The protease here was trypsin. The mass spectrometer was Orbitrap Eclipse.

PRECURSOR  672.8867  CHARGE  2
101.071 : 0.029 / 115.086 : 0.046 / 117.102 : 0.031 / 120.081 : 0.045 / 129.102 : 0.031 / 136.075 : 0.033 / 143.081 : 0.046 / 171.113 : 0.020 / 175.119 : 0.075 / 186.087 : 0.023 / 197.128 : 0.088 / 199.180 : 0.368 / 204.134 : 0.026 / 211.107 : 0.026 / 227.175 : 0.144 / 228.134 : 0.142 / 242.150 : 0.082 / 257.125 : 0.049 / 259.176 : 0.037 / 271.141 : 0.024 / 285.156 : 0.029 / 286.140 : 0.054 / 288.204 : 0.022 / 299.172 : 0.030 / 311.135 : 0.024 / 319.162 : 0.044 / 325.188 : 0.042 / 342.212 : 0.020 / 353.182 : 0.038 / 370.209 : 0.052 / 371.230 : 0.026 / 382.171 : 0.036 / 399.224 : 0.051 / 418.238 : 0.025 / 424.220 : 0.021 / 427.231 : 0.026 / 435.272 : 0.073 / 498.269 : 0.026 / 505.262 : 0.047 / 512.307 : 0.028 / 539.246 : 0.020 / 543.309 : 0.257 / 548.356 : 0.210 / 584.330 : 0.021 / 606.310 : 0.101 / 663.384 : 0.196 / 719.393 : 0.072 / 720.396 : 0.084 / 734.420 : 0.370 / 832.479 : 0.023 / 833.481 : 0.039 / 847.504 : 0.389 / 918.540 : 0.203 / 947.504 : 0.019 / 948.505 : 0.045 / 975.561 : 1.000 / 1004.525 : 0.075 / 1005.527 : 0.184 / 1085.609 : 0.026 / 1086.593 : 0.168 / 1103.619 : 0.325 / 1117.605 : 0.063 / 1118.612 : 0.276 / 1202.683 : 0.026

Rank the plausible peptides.
- AAVQGALADIFLR (99%)

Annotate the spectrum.
101.071: imm(Q); 115.086: a2; 120.081: imm(F); 143.081: b2; 171.113: int(AV); 175.119: y1; 186.087: int(QG); 228.134: int(VQ); 242.150: b3; 257.125: int(QGA); 285.156: int(VQG); 288.204: y2; 299.172: int(AVQ); 342.212: a4; 353.182: b4-17; 370.209: b4; 427.231: b5; 435.272: y3; 498.269: b6; 543.309: y10-18(2+); 548.356: y4; 663.384: y5; 734.420: y6; 847.504: y7; 918.540: y8; 975.561: y9; 1085.609: y10-18; 1086.593: y10-17; 1103.619: y10; 1202.683: y11

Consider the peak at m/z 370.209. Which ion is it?
m/z: 370.209 | Ion: b4 | Description: the first 4 residues (AAVQ), charge 1+

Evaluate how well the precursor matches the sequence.
A theoretical m/z of 672.8853 puts the error at +2.0 ppm.